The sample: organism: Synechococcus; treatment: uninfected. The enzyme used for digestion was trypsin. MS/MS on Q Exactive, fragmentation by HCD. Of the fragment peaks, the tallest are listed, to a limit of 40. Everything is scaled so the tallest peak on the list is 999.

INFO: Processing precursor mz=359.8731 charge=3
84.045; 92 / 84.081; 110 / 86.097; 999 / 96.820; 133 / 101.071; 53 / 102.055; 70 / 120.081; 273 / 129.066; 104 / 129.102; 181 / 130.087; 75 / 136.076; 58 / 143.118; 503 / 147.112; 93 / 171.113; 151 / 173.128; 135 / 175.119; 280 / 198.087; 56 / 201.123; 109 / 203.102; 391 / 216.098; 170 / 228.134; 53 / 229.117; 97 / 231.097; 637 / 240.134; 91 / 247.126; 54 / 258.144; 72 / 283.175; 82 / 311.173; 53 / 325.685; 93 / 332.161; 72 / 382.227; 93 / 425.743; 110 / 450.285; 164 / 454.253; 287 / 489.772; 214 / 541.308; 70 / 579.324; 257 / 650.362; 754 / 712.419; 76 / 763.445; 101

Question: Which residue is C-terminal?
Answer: Arginine, R.

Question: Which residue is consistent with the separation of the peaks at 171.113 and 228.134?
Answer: Gap 57.021: glycine (G), residue mass 57.021.

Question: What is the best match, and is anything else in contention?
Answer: VAGSIAEFKR
Confidence: 99%
Next best: n/a

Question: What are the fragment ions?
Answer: Imm-L/I 86.097, y5 650.362, a2 143.118, y8^2 454.253, y1 175.119, Imm-F 120.081, y4 579.324, y9^2 489.772, int. AGS 216.098, y3 450.285, b2 171.113, int. SI-CO 173.128, y7^2 425.743, Imm-K-NH3 84.081, int. SI 201.123, int. AG 129.066, y6 763.445, y6^2 382.227, y5^2 325.685, Imm-E-H2O 84.045, int. GSI-H2O 240.134, int. GSI 258.144, Imm-E 102.055, int. AGS-H2O 198.087, int. AG-CO 101.071, b3 228.134

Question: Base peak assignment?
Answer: That's Imm-L/I at m/z 86.097, in other words the immonium ion of leucine or isoleucine.

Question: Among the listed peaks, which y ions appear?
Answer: y1, y3, y4, y5, y6, y7, y8 and y9.

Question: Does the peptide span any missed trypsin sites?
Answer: Missed cleavages: 1; C-terminal to K9.

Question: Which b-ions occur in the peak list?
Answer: b2 and b3.